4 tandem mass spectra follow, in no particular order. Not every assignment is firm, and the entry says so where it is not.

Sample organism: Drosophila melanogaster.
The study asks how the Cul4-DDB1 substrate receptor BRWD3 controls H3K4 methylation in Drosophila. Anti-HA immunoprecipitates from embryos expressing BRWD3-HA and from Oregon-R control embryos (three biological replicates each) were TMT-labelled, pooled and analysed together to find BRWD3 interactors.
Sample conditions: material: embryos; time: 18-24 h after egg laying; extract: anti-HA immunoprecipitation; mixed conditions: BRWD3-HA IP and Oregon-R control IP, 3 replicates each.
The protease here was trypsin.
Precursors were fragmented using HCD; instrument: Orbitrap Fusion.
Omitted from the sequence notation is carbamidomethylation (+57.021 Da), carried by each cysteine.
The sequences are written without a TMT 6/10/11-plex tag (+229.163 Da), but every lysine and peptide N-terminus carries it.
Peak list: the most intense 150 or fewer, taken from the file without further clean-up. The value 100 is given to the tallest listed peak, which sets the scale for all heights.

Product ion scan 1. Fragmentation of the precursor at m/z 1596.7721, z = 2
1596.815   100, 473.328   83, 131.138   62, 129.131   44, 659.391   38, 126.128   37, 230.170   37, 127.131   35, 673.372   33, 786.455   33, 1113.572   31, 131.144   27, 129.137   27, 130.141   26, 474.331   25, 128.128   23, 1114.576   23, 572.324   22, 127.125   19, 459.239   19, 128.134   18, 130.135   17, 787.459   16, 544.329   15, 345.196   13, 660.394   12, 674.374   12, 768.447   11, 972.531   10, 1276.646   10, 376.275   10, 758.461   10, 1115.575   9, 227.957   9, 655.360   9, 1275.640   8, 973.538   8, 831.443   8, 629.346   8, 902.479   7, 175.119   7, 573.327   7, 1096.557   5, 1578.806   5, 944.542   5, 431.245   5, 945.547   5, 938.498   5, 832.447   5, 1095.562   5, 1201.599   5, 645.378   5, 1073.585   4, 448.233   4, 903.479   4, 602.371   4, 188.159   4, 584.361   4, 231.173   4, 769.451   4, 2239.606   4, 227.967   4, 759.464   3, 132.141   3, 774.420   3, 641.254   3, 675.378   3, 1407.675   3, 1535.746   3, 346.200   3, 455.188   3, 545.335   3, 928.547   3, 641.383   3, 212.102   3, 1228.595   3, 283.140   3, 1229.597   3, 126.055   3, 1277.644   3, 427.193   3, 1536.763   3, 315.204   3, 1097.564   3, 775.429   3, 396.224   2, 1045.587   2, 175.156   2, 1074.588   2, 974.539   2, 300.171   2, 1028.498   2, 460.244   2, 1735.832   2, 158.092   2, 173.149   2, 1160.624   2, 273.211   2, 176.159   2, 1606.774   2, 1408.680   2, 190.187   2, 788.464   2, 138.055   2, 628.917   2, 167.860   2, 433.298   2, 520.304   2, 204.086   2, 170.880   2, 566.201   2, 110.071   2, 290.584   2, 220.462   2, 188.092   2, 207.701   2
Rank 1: DNLTLWTSDMQAEEVDPNAGDGEPK at M+2
Reliability: good
Other possibilities: DNLTLWTSDMQ(deam)AEEVDPNAGDGEPK at M+1, speculative
Either deamidation, or the instrument picked a heavier isotope.
Modified residues: only the fixed ones
Assigned peaks under the best match: 126.128 -> reporter ion, 127.125 -> reporter ion, 127.131 -> reporter ion, 128.128 -> reporter ion, 128.134 -> reporter ion, 129.131 -> reporter ion, 129.137 -> reporter ion, 130.135 -> reporter ion, 130.141 -> reporter ion, 131.138 -> reporter ion, 131.144 -> reporter ion, 132.141 -> reporter ion+i, 212.102 -> int(PN), 230.170 -> whole tag, 231.173 -> whole tag+i, 283.140 -> int(PNA), 300.171 -> int(LW), 345.196 -> b(1), 346.200 -> b(1)+i, 376.275 -> y(1), 431.245 -> a(2), 455.188 -> int(PNAGD), 459.239 -> b(2), 460.244 -> b(2)+i, 473.328 -> y(2), 474.331 -> y(2)+i, 544.329 -> a(3), 545.335 -> a(3)+i, 572.324 -> b(3), 573.327 -> b(3)+i, 584.361 -> y(3)-H2O, 602.371 -> y(3), 641.383 -> y(4)-H2O, 645.378 -> a(4), 655.360 -> b(4)-H2O, 659.391 -> y(4), 660.394 -> y(4)+i, 673.372 -> b(4), 674.374 -> b(4)+i, 675.378 -> b(4)+2i, 758.461 -> a(5), 759.464 -> a(5)+i, 768.447 -> b(5)-H2O, 769.451 -> b(5)-H2O+i, 774.420 -> y(5), 775.429 -> y(5)+i, 786.455 -> b(5), 787.459 -> b(5)+i, 788.464 -> b(5)+2i, 831.443 -> y(6), 832.447 -> y(6)+i, 902.479 -> y(7), 903.479 -> y(7)+i, 944.542 -> a(6), 945.547 -> a(6)+i, 972.531 -> b(6), 973.538 -> b(6)+i, 974.539 -> b(6)+2i, 1045.587 -> a(7), 1073.585 -> b(7), 1074.588 -> b(7)+i, 1095.562 -> y(9)-H2O, 1096.557 -> y(9)-H2O+i, 1097.564 -> y(9)-H2O+2i, 1113.572 -> y(9), 1114.576 -> y(9)+i, 1115.575 -> y(9)+2i, 1160.624 -> b(8), 1228.595 -> y(10), 1229.597 -> y(10)+i, 1275.640 -> b(9), 1276.646 -> b(9)+i, 1277.644 -> b(9)+2i

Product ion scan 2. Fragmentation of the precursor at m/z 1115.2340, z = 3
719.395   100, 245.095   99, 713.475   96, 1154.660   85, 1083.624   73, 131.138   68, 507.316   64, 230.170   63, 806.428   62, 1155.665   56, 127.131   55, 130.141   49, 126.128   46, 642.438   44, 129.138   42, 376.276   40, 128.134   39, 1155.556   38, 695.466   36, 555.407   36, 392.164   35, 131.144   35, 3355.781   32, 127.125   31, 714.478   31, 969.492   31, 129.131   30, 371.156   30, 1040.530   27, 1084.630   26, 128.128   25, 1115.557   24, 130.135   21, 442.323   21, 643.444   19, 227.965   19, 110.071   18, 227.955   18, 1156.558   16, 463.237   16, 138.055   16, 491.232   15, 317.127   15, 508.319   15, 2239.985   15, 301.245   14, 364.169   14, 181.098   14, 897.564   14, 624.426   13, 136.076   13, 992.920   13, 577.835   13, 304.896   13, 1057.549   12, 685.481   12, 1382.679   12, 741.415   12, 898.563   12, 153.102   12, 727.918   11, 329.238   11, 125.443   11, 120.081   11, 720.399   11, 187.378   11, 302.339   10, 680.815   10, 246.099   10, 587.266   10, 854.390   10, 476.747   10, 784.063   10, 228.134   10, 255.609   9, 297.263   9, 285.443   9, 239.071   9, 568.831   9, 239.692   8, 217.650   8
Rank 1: VIISAPSADAPM(ox)FVCGVNLDAYSPDMK at M+1
Reliability: good
Other possibilities: VIISAPSADAP(ox)MFVCGVNLDAYSPDMK at M+1, speculative
Localization is not certain.
Modified residues: oxidation on M12
Assigned peaks under the best match: 120.081 -> imm(F), 126.128 -> reporter ion, 127.125 -> reporter ion, 127.131 -> reporter ion, 128.128 -> reporter ion, 128.134 -> reporter ion, 129.131 -> reporter ion, 129.138 -> reporter ion, 130.135 -> reporter ion, 130.141 -> reporter ion, 131.138 -> reporter ion, 131.144 -> reporter ion, 136.076 -> imm(Y), 228.134 -> int(NL), 230.170 -> whole tag, 245.095 -> int(PM(ox)), 246.099 -> int(PM(ox))+i, 301.245 -> a(1), 317.127 -> int(VCG), 329.238 -> b(1), 371.156 -> int(PSAD), 376.276 -> y(1), 392.164 -> int(PM(ox)F), 442.323 -> b(2), 491.232 -> int(PM(ox)FV), 507.316 -> y(2), 508.319 -> y(2)+i, 555.407 -> b(3), 624.426 -> b(4)-H2O, 642.438 -> b(4), 643.444 -> b(4)+i, 685.481 -> a(5), 695.466 -> b(5)-H2O, 713.475 -> b(5), 714.478 -> b(5)+i, 719.395 -> y(4), 720.399 -> y(4)+i, 806.428 -> y(5), 897.564 -> b(7), 898.563 -> b(7)+i, 969.492 -> y(6), 1040.530 -> y(7), 1083.624 -> b(9), 1084.630 -> b(9)+i, 1154.660 -> b(10), 1155.556 -> y(8), 1155.665 -> b(10)+i, 1156.558 -> y(8)+i, 1382.679 -> y(10)

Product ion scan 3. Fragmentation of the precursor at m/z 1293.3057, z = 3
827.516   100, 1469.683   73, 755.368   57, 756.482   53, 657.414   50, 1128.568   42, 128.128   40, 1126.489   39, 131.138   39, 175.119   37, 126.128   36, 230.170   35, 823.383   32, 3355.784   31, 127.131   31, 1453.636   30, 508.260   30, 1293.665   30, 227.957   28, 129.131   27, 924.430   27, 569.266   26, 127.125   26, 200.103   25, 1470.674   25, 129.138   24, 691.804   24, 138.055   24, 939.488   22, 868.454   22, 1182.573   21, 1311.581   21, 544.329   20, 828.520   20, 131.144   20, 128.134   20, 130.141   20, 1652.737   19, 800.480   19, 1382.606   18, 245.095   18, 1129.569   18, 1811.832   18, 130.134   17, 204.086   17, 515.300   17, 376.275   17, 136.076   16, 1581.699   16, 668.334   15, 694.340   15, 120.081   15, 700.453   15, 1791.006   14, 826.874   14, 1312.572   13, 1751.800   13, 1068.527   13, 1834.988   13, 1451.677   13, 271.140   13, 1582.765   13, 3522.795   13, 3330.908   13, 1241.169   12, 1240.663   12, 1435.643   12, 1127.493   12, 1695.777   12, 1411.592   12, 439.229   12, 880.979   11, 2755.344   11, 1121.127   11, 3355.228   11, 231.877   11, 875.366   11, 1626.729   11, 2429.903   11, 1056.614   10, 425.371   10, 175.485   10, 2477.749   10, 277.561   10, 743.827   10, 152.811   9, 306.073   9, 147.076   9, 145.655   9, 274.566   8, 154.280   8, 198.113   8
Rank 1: NSLLVAPM(ox)PTASTAQIMGNNESFEPYTTNIYTR at M+1
Reliability: tentative
Other possibilities: NSLLVAPMPTASTAQIM(ox)GNNESFEPYTTNIYTR at M+1, speculative
Localization is not certain.
Assigned peaks under the best match: 120.081 -> imm(F), 126.128 -> reporter ion, 127.125 -> reporter ion, 127.131 -> reporter ion, 128.128 -> reporter ion, 128.134 -> reporter ion, 129.131 -> reporter ion, 129.138 -> reporter ion, 130.134 -> reporter ion, 130.141 -> reporter ion, 131.138 -> reporter ion, 131.144 -> reporter ion, 136.076 -> imm(Y), 175.119 -> y(1), 230.170 -> whole tag, 439.229 -> y(3), 544.329 -> b(3), 657.414 -> b(4), 756.482 -> b(5), 827.516 -> b(6), 828.520 -> b(6)+i, 868.454 -> y(7), 1128.568 -> y(9), 1129.569 -> y(9)+i

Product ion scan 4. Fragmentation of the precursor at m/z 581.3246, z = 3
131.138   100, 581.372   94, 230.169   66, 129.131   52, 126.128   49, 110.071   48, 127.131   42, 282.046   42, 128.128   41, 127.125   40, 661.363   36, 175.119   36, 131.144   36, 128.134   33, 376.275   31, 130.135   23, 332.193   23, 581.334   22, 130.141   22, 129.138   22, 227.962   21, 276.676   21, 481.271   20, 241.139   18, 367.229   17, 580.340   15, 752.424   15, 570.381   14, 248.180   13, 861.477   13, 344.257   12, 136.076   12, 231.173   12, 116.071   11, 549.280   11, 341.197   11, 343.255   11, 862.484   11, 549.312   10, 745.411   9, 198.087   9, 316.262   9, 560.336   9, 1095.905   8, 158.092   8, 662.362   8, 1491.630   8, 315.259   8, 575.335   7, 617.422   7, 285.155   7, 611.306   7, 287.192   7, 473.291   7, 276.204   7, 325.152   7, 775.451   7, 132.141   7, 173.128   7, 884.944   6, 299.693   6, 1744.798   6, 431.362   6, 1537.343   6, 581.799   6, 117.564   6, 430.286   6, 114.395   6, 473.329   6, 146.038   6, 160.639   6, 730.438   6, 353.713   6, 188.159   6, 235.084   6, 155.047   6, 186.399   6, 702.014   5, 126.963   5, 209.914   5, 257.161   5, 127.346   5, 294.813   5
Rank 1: HNVTAQSISGTGALR at M+1
Reliability: firm
Modified residues: only the fixed ones
Assigned peaks: 110.071 -> imm(H), 126.128 -> reporter ion, 127.125 -> reporter ion, 127.131 -> reporter ion, 128.128 -> reporter ion, 128.134 -> reporter ion, 129.131 -> reporter ion, 129.138 -> reporter ion, 130.135 -> reporter ion, 130.141 -> reporter ion, 131.138 -> reporter ion, 131.144 -> reporter ion, 132.141 -> reporter ion+i, 158.092 -> y(1)-NH3, 175.119 -> y(1), 230.169 -> whole tag, 231.173 -> whole tag+i, 241.139 -> b(2)^2, 332.193 -> b(4)-H2O^2, 341.197 -> b(4)^2, 367.229 -> b(1), 481.271 -> b(2), 661.363 -> y(7), 662.362 -> y(7)+i, 752.424 -> b(5), 861.477 -> y(9), 862.484 -> y(9)+i